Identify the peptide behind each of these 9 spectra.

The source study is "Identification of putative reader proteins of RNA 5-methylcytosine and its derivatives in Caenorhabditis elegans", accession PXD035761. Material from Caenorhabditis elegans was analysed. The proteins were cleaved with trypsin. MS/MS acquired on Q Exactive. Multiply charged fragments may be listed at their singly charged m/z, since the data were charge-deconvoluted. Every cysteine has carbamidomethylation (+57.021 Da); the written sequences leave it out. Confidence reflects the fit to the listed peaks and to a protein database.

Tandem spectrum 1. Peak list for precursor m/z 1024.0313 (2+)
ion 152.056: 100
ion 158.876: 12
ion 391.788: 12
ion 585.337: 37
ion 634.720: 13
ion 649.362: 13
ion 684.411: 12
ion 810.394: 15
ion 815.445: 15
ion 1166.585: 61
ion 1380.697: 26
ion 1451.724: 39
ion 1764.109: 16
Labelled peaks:
585.34: y5
649.36: b7-H2O
684.41: y6
815.45: y7
1166.59: y10
1380.70: y12
1451.72: y13
Interpretation: INSPAIADVTSYMVPEALR, strong
Cleavages seen: 6 of 18

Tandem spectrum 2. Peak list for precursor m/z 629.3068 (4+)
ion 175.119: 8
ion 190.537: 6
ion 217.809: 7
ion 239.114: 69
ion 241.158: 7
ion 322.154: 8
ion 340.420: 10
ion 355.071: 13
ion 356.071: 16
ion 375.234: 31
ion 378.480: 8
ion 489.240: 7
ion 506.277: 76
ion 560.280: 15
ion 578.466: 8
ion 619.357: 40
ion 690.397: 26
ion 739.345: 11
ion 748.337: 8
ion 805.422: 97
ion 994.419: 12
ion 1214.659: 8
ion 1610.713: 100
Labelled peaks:
175.12: y1
239.11: b2
322.15: b3-H2O
375.23: y3
506.28: y4
560.28: b12²⁺
619.36: y5
690.40: y6
739.35: b15-H2O²⁺
805.42: y7
1610.71: b16
Interpretation: THTVTSGVAHGAFDNDVDALMSLR, strong
Cleavages seen: 9 of 23

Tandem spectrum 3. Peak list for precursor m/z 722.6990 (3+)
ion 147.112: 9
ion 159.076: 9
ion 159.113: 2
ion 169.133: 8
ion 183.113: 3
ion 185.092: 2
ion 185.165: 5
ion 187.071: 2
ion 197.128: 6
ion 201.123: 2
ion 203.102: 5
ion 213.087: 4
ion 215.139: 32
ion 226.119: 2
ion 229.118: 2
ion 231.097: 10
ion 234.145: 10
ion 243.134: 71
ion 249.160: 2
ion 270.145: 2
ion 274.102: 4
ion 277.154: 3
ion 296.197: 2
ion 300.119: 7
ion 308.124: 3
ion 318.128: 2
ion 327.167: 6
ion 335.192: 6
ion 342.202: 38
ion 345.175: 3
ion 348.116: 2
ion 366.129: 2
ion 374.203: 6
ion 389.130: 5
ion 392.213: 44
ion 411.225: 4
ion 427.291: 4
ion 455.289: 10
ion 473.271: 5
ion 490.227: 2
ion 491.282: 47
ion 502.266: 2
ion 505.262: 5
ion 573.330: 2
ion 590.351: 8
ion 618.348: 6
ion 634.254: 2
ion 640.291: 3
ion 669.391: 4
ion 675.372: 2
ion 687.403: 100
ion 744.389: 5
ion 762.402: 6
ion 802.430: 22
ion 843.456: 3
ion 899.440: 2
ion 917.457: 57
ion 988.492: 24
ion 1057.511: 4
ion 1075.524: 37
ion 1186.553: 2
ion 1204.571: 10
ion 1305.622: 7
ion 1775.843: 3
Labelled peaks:
147.11: y1
159.08: int(SA)
169.13: int(PV-CO)
183.11: int(VT-H2O)
185.09: int(DP-CO)
187.07: int(AD)
197.13: int(PV)
201.12: int(VT)
203.10: int(TE-CO)
213.09: int(DP)
215.14: a2
229.12: int(EV)
231.10: int(TE)
234.15: y2
243.13: b2
249.16: int(LY-CO)
274.10: int(SAD)
277.15: int(LY)
296.20: int(PVV)
300.12: int(TES-H2O)
308.12: int(YGS)
318.13: int(TES)
335.19: y3
342.20: b3
345.18: int(GSVT)
374.20: y4-H2O
389.13: int(SADD)
392.21: y4
411.23: int(DPVV)
427.29: a4
455.29: b4
473.27: y5-H2O
491.28: y5
505.26: int(EVLY)
573.33: y6-NH3
590.35: y6
618.35: b5
669.39: y7-H2O
675.37: b6
687.40: y7
744.39: b7-H2O
762.40: b7
802.43: y8
843.46: b8-H2O
899.44: y9-H2O
917.46: y9
988.49: y10
1057.51: y11-H2O
1075.52: y11
1186.55: y12-H2O
1204.57: y12
1305.62: y13
Interpretation: LEVLYGSVTESADDPVVGTSK, very strong
Cleavages seen: 19 of 20

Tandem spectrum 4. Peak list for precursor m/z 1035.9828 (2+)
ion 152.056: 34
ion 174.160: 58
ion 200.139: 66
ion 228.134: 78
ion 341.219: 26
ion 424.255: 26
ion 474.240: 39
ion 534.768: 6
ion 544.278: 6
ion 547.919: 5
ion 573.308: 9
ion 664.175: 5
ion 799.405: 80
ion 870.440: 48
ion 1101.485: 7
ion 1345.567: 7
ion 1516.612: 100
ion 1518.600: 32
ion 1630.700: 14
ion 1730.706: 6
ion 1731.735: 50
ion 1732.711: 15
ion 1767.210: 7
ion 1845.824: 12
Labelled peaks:
200.14: a2
228.13: b2
341.22: b3
424.26: b4-H2O
474.24: y4
573.31: y5
799.41: y7
870.44: y8
1516.61: y14
Interpretation: NIITLGDDEDDAPEVGNQR, strong
Cleavages seen: 7 of 18

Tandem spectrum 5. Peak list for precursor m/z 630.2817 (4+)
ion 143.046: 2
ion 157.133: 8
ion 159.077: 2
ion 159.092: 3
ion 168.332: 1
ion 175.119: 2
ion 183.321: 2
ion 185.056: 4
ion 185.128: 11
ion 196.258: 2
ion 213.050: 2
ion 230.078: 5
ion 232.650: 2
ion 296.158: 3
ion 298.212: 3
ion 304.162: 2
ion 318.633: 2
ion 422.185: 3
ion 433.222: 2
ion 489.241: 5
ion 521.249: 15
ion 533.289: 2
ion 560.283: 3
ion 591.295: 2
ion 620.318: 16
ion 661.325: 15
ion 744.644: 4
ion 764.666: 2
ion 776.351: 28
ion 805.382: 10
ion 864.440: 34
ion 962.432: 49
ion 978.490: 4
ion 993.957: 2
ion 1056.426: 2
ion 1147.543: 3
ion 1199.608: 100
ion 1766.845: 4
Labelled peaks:
175.12: y1
213.05: b2-NH3
230.08: b2
422.19: y3
521.25: y4
620.32: y5
864.44: y7
978.49: y8
Interpretation: DNTDAHQLTYDEHNPFVVCSR, strong
Cleavages seen: 7 of 20

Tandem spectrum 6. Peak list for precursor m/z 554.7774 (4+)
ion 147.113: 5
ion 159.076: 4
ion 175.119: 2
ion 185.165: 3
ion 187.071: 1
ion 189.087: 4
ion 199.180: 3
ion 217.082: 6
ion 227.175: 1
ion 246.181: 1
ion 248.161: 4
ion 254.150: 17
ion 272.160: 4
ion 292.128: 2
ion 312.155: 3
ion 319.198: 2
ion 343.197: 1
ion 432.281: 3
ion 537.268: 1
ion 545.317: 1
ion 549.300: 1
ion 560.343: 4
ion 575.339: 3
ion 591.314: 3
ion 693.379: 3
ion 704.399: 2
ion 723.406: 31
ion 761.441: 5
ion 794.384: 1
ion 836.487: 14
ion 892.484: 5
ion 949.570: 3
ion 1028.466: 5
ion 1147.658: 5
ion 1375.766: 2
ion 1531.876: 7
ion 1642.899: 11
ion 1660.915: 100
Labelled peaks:
147.11: y1
246.18: y2
343.20: b3
591.31: b5
704.40: b6
1028.47: y9
Interpretation: DKVTFLENQLNSDAHEEVK, strong
Cleavages seen: 6 of 18

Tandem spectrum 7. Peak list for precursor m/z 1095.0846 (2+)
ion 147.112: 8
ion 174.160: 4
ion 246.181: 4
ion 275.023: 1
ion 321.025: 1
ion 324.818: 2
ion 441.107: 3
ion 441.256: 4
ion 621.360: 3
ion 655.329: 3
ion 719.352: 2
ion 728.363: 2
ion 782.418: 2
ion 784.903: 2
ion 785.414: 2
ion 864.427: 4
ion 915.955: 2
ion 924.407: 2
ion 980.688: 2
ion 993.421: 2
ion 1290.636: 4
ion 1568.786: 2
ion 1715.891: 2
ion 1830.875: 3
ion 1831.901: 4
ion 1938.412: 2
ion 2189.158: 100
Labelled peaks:
147.11: y1
246.18: y2
441.26: b4
621.36: y5
719.35: b13-H2O²⁺
728.36: b13²⁺
784.90: b14²⁺
864.43: b8
915.96: b16²⁺
1290.64: b12-H2O
1568.79: b14
1715.89: b15
1830.88: b16
2189.16: p
Interpretation: GQVRPPNDLTETFIFDLVK, strong
Cleavages seen: 8 of 18

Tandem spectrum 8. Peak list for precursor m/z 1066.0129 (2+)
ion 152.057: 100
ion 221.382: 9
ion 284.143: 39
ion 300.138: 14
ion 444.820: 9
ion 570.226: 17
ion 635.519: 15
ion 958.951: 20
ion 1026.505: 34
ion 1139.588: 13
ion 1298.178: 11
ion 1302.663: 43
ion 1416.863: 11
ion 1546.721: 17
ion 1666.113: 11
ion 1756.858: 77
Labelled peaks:
958.95: y15²⁺
1026.51: y8
1139.59: y9
1302.66: y10
1546.72: y12
1756.86: y14
Interpretation: ITCPLDEYLCSISYLQR, strong
Cleavages seen: 6 of 16

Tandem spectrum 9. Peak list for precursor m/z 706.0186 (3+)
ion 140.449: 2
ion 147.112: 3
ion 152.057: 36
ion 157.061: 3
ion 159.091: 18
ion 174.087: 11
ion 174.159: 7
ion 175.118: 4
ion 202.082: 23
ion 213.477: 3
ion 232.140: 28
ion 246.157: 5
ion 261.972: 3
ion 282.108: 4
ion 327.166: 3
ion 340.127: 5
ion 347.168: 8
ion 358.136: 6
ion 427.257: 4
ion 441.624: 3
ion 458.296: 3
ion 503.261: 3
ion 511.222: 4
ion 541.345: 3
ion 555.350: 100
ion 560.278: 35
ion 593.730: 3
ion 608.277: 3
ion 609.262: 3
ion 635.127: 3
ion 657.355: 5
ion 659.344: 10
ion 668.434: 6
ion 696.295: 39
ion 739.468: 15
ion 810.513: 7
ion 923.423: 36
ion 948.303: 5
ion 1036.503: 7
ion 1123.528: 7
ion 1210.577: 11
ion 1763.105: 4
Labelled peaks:
147.11: y1
282.11: b3-H2O
327.17: int(PAGT)
458.30: y4
511.22: b6-H2O
555.35: y5
668.43: y6
739.47: y7
810.51: y8
Interpretation: DSPAGTSSTPGSSSSAALPPLTK, strong
Cleavages seen: 6 of 22